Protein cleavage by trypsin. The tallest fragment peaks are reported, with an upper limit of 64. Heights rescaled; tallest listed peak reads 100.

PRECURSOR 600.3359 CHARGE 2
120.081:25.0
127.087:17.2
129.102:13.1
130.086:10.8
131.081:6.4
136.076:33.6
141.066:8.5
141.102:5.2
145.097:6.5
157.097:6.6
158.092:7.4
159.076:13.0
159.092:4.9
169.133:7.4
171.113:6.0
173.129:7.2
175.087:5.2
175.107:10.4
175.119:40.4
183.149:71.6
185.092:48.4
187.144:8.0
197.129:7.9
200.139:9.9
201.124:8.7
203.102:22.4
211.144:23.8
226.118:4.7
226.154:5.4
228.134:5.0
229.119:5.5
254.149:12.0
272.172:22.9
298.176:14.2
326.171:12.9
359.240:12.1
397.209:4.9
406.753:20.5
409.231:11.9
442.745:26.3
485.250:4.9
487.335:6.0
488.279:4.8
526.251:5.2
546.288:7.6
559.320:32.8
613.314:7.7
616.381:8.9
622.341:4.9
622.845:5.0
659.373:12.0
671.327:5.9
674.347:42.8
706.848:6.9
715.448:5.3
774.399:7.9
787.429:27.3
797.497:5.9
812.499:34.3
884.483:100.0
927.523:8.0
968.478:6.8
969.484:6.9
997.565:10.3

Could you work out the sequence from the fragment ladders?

Precursor record: m/z 600.3359 | charge 2+ | neutral mass 1198.657 Da.

The y series is read from the C-terminus and starts from water plus a proton (19.018):
y1 175.119: +156.101 = R
y3 359.240: +184.121 = a gap that could be A + L/I
y4 488.279: +129.039 = E
y5 559.320: +71.041 = A
y6 674.347: +115.027 = D
y7 787.429: +113.082 = L/I
y8 884.483: +97.054 = P
y9 997.565: +113.082 = L/I
MH+ exceeds the last y ion by 202.10, corresponding to a gap consistent with T + T

Combined: [gap 202.10]LPLDAE[gap 184.121]R. These steps give only the mass of each gap. Leu and Ile weigh the same, so both are written L.

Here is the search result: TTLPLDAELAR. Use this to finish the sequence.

202.10 = TT (calculated 202.095)
184.121 = LA (calculated 184.121)
Peptide mass: 1198.656 Da (calculated).

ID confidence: confident
Identified fragments: y8 at 884.483; int LP-CO at 183.149; b2-H2O at 185.092; y6 at 674.347; y1 at 175.119; y5 at 559.320; y7 at 787.429; y8++ at 442.745; int LP at 211.144; b2 at 203.102; b3-H2O at 298.176; int PLD at 326.171; y3 at 359.240; a2 at 175.107; y9 at 997.565; int LD-CO at 201.124; y1-NH3 at 158.092; int LD at 229.119; int PLDAE at 526.251; int PLDA at 397.209; y4 at 488.279